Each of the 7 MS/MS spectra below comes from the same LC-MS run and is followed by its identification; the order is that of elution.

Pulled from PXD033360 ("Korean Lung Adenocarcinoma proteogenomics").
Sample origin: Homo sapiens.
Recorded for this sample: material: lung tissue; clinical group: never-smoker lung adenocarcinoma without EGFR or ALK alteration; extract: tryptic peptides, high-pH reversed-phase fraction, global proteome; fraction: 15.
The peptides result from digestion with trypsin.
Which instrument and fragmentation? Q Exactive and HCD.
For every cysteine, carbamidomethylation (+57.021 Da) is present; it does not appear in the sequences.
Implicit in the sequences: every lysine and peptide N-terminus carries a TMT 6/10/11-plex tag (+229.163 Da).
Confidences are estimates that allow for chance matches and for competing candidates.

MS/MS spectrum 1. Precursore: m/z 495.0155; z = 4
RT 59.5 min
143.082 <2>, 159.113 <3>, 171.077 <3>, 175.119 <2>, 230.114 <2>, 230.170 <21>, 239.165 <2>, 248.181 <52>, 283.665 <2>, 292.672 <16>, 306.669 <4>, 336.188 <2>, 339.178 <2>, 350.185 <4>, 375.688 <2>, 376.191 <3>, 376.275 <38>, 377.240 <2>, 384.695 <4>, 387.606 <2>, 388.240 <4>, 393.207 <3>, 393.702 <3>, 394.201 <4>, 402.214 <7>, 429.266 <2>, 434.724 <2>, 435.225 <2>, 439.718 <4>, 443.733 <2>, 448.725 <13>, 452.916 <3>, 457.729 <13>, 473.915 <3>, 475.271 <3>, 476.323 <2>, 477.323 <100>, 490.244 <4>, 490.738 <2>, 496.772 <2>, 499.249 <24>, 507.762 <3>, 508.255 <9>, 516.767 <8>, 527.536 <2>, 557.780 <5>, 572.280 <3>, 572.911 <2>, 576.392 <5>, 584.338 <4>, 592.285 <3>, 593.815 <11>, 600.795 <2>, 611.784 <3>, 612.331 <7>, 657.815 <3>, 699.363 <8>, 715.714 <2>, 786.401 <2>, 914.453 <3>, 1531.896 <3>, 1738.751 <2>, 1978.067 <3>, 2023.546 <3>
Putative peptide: ASSHSSQTQGGGSVTK (confidence 0.99)
Calculated monoisotopic mass: 1976.0329 Da | Error: +0.0 ppm | Taxon: Homo sapiens | Precursor neutral mass: 1976.033 Da
Annotation: 230.114 -> int(QT); 230.170 -> tag ion; 239.165 -> y2^2+; 306.669 -> b4^2+; 350.185 -> b5^2+; 376.275 -> y1; 384.695 -> b6-H2O^2+; 388.240 -> b2; 393.702 -> b6^2+; 448.725 -> b7-H2O^2+; 457.729 -> b7^2+; 475.271 -> b3; 477.323 -> y2; 499.249 -> b8-H2O^2+; 508.255 -> b8^2+; 572.280 -> b9^2+; 576.392 -> y3; 584.338 -> a4; 592.285 -> b10-NH3^2+; 600.795 -> b10^2+; 612.331 -> b4; 657.815 -> b12^2+; 699.363 -> b5; 786.401 -> b6; 914.453 -> b7

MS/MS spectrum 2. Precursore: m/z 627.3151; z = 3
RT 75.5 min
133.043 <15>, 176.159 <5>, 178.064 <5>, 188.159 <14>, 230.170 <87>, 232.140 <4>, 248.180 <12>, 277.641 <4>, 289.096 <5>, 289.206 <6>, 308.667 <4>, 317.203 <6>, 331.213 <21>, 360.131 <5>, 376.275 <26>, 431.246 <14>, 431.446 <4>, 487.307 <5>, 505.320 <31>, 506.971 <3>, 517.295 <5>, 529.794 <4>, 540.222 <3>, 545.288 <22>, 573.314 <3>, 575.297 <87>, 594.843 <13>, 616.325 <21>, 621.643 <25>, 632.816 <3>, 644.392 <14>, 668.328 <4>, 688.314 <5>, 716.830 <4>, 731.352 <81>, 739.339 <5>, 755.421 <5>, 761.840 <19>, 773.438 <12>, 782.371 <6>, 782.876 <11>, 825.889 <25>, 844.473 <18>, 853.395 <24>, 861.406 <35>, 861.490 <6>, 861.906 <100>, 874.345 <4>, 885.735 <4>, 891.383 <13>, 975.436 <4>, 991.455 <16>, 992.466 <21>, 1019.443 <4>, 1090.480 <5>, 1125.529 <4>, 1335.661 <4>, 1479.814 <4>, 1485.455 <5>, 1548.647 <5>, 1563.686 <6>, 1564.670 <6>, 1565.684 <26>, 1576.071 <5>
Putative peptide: SNNADCQAEREK (confidence 0.99)
Calculated monoisotopic mass: 1878.9260 Da | Error: -1.3 ppm | Taxon: Homo sapiens | Precursor neutral mass: 1878.923 Da
Annotation: 133.043 -> immonium C(cam); 230.170 -> tag ion; 289.096 -> int(CQ); 289.206 -> a1; 317.203 -> b1; 331.213 -> y3^2+; 360.131 -> int(CQA); 376.275 -> y1; 431.246 -> b2; 487.307 -> y2-H2O; 505.320 -> y2; 517.295 -> a3; 545.288 -> b3; 575.297 -> y7^2+; 616.325 -> b4; 621.643 -> parent-NH3^3+; 632.816 -> y8^2+; 644.392 -> y3-NH3; 668.328 -> y9^2+; 688.314 -> b10^2+; 731.352 -> b5; 773.438 -> y4-NH3; 782.371 -> y11^2+; 782.876 -> y11^2+ 13C; 844.473 -> y5-NH3; 891.383 -> b6; 1019.443 -> b7; 1090.480 -> b8; 1335.661 -> y9

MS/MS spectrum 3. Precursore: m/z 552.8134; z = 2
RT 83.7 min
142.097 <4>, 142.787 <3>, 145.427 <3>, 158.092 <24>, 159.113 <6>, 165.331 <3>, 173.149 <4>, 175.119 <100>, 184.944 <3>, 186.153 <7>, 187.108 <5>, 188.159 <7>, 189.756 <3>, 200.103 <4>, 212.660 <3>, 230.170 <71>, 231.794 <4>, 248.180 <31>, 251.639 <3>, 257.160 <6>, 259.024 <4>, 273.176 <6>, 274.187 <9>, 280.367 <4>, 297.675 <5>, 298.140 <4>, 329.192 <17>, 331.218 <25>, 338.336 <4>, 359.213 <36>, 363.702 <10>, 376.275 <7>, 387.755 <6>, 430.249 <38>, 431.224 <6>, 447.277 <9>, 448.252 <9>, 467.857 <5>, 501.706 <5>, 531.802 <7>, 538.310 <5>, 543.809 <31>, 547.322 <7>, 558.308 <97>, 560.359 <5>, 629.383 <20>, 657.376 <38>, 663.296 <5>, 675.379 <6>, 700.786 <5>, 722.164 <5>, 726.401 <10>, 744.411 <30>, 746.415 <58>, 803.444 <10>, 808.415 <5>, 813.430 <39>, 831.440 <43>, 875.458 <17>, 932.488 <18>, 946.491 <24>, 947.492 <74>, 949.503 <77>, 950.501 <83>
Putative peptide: EAQVSSVR (confidence 0.99)
Calculated monoisotopic mass: 1103.6138 Da | Error: -1.4 ppm | Taxon: Homo sapiens | Precursor neutral mass: 1103.612 Da
Annotation: 158.092 -> y1-NH3; 159.113 -> int(VS-CO); 175.119 -> y1; 187.108 -> int(VS); 200.103 -> int(AQ); 230.170 -> tag ion; 257.160 -> y2-NH3; 274.187 -> y2; 331.218 -> a1; 359.213 -> b1; 430.249 -> b2; 431.224 -> y4-NH3; 448.252 -> y4; 543.809 -> parent-H2O^2+; 547.322 -> y5; 558.308 -> b3; 629.383 -> a4; 657.376 -> b4; 675.379 -> y6; 726.401 -> b5-H2O; 744.411 -> b5; 746.415 -> y7; 803.444 -> a6; 813.430 -> b6-H2O; 831.440 -> b6

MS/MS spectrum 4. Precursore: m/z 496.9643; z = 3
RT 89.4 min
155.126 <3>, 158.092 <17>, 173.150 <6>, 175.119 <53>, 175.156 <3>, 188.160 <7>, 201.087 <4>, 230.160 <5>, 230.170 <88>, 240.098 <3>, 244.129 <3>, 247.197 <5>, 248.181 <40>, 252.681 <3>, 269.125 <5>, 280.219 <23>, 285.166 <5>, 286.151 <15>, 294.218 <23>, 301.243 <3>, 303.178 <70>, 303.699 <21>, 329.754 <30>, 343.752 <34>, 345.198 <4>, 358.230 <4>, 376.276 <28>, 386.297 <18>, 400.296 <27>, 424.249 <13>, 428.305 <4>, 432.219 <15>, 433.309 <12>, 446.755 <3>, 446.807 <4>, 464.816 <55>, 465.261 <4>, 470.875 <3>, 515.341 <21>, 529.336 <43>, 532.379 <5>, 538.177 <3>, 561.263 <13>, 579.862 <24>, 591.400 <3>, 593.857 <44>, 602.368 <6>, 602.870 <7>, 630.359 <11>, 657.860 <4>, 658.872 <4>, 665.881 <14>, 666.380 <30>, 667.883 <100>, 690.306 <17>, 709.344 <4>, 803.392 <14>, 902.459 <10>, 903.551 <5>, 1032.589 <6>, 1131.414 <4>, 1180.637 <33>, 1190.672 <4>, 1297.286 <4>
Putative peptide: KVIEEEQR (confidence 0.99)
Calculated monoisotopic mass: 1487.8713 Da | Error: -0.2 ppm | Taxon: Homo sapiens | Precursor neutral mass: 1487.871 Da
Annotation: 158.092 -> y1-NH3; 175.119 -> y1; 230.170 -> tag ion; 285.166 -> y2-H2O; 286.151 -> y2-NH3; 294.218 -> b1^2+; 303.178 -> y2; 343.752 -> b2^2+; 400.296 -> b3^2+; 432.219 -> y3; 464.816 -> b4^2+; 529.336 -> b5^2+; 561.263 -> y4; 593.857 -> b6^2+; 690.306 -> y5; 803.392 -> y6; 902.459 -> y7

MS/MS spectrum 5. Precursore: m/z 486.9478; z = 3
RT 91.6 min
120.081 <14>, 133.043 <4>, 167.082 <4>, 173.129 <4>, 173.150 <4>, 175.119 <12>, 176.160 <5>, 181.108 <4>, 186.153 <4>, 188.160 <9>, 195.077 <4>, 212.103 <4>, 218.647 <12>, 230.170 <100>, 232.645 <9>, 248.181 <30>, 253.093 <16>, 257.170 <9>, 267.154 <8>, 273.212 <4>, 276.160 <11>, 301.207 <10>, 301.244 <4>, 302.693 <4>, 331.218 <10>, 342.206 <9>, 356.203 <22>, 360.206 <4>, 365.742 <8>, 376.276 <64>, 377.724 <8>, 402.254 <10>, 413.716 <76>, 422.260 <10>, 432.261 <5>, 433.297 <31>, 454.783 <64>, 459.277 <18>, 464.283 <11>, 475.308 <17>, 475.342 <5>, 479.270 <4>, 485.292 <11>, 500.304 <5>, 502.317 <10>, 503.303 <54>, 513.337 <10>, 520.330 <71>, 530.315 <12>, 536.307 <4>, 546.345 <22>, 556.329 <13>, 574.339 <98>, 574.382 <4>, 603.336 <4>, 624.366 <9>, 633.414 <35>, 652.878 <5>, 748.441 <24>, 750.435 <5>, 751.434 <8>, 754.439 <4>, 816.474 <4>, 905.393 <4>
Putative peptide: ATTAHDLSGK (confidence 0.99)
Calculated monoisotopic mass: 1457.8244 Da | Error: -1.9 ppm | Taxon: Homo sapiens | Precursor neutral mass: 1457.822 Da
Annotation: 230.170 -> tag ion; 253.093 -> int(HD); 273.212 -> a1; 301.207 -> b1; 356.203 -> b5^2+; 376.276 -> y1; 402.254 -> b2; 413.716 -> b6^2+; 433.297 -> y2; 475.308 -> a3; 485.292 -> b3-H2O; 502.317 -> y3-H2O; 503.303 -> b3; 520.330 -> y3; 546.345 -> a4; 556.329 -> b4-H2O; 574.339 -> b4; 633.414 -> y4; 748.441 -> y5

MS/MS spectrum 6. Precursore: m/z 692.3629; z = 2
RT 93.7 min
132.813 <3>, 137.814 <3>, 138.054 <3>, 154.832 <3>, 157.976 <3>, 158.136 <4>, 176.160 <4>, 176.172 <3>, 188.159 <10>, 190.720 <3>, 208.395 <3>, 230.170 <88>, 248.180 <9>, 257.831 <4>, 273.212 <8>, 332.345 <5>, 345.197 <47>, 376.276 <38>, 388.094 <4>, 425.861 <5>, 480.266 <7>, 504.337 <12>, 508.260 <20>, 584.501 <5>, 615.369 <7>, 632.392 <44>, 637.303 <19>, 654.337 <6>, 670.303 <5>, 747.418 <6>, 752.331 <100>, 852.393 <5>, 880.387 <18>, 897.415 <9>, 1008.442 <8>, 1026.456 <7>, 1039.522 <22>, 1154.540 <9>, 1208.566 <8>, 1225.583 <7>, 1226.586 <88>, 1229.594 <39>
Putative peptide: DYEDQQK (confidence 0.99)
Calculated monoisotopic mass: 1382.7084 Da | Error: +2.1 ppm | Taxon: Homo sapiens | Precursor neutral mass: 1382.711 Da
Annotation: 230.170 -> tag ion; 345.197 -> b1; 376.276 -> y1; 480.266 -> a2; 504.337 -> y2; 508.260 -> b2; 615.369 -> y3-NH3; 632.392 -> y3; 637.303 -> b3; 747.418 -> y4; 752.331 -> b4; 852.393 -> a5; 880.387 -> b5; 1008.442 -> b6; 1039.522 -> y6

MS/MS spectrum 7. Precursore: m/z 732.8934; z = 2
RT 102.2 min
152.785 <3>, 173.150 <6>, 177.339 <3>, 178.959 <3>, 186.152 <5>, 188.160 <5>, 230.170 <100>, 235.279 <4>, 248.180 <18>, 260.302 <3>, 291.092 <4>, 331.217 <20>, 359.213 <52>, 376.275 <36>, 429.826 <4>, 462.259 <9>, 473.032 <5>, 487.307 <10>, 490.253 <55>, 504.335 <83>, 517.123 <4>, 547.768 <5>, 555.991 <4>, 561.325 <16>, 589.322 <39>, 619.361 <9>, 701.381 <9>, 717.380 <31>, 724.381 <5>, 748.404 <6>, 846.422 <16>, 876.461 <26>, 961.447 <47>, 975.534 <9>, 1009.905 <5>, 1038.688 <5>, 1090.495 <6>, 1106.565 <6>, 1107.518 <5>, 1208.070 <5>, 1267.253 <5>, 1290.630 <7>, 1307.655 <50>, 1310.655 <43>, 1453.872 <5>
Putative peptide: EMVQEDQK (confidence 0.99)
Calculated monoisotopic mass: 1463.7696 Da | Error: +1.8 ppm | Taxon: Homo sapiens | Precursor neutral mass: 1463.772 Da
Annotation: 230.170 -> tag ion; 331.217 -> a1; 359.213 -> b1; 376.275 -> y1; 462.259 -> a2; 487.307 -> y2-NH3; 490.253 -> b2; 504.335 -> y2; 561.325 -> a3; 589.322 -> b3; 619.361 -> y3; 717.380 -> b4; 724.381 -> parent-NH3^2+; 748.404 -> y4; 846.422 -> b5; 876.461 -> y5; 961.447 -> b6; 975.534 -> y6; 1106.565 -> y7